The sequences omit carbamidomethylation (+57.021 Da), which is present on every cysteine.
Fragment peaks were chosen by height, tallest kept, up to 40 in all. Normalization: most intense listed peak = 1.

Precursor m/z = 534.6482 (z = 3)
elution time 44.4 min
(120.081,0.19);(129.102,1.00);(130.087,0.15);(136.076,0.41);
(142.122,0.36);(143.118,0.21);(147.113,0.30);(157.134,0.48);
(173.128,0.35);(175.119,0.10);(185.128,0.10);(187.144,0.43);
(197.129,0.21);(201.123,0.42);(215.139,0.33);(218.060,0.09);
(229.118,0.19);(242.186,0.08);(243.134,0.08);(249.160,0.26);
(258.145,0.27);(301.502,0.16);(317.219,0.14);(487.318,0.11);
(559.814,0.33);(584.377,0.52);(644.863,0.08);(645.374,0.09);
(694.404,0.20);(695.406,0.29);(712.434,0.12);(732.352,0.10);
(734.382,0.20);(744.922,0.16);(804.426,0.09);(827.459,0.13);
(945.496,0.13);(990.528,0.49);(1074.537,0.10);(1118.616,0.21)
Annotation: 147.113 is y1 | 317.219 is y3 | 487.318 is y5 | 584.377 is y6 | 712.434 is y7 | 827.459 is y8 | 990.528 is y9 | 1118.616 is y10 | 559.814 is y10^2 | 644.863 is y12^2 | 694.404 is y13^2 | 744.922 is y14^2 | 215.139 is b2 | 129.102 is y1-18 | 130.087 is y1-17 | 242.186 is y2-18 | 695.406 is y7-17 | 197.129 is b2-18 | 187.144 is a2 | 173.128 is int TV-28 | 201.123 is int TV | 258.145 is int TVG | 136.076 is Imm-Y
Match: ITVGIKYDQPGLGLK
Estimated probability: 99%
Precursor error: +2.4 ppm
Bonds covered: 11 of 14
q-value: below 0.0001
Species: Streptomyces peucetius
Neutral mass: 1600.923 Da
Residues whose order the peaks leave open: G4-I5, G11-L12, G13-L14

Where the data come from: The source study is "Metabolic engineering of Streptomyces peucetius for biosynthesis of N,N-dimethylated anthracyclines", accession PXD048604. Organism of origin: Streptomyces peucetius subsp. caesius. The industrial Streptomyces peucetius strain G001 was engineered with aclarubicin and rhodomycin pathway genes and a dnrS deletion to produce N,N-dimethylated anthracyclines. Label-free quantitative proteomics of the engineered strain MAG304, grown in E1 medium and harvested after 2, 3 or 4 days, was used to check whether the P450 DoxA is abundant enough. The proteins underwent trypsin digestion. Precursors were fragmented using HCD; instrument: Q Exactive HF.